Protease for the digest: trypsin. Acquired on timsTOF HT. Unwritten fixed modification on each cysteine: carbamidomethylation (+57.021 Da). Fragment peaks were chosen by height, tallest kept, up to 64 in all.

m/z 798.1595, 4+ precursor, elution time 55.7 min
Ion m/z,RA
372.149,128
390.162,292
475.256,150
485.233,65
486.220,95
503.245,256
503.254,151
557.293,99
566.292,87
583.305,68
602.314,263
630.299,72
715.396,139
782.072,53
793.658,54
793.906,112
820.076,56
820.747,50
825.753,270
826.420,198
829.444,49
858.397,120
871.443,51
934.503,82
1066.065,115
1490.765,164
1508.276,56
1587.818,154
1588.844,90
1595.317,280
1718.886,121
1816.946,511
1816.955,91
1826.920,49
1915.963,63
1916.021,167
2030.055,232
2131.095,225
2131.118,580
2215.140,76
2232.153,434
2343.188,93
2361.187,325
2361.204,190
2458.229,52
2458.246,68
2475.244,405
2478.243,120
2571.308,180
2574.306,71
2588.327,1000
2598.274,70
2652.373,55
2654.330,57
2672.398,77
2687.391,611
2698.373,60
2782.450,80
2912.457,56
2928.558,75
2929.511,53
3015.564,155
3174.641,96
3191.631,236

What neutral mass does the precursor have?
A neutral mass of 3188.609 Da follows from (m/z − 1.00728) × 4.

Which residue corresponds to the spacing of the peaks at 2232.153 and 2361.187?
The spacing comes out at 129.034. That corresponds to glutamate (E), residue mass 129.043.

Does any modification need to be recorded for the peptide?
No modifications to list.

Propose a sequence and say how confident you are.
SSSQIVLNETTNVVEVFIDKKPMPCPTR (very strong)

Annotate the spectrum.
630.299 = y5 | 858.397 = y7 | 1588.844 = y13 | 1816.946 = y15 | 1916.021 = y16 | 2030.055 = y17 | 2131.095 = y18 | 1066.065 = y18++ | 2232.153 = y19 | 2361.187 = y20 | 2475.244 = y21 | 825.753 = y21+++ | 2588.327 = y22 | 2687.391 = y23 | 2928.558 = y25 | 390.162 = b4 | 503.245 = b5 | 602.314 = b6 | 715.396 = b7 | 829.444 = b8 | 3015.564 = b27 | 1508.276 = b27++ | 2215.140 = y19-NH3 | 2343.188 = y20-H2O | 2458.229 = y21-NH3 | 2571.308 = y22-NH3 | 2782.450 = y24-H2O | 372.149 = b4-H2O | 485.233 = b5-H2O | 486.220 = b5-NH3 | 793.658 = precursor-H2O++++ | 793.906 = precursor-NH3++++ | 1595.317 = precursor++ | 475.256 = internal VEVF

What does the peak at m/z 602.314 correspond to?
The identity of the m/z 602.314 peak is b6: the first 6 residues (SSSQIV), charge 1+.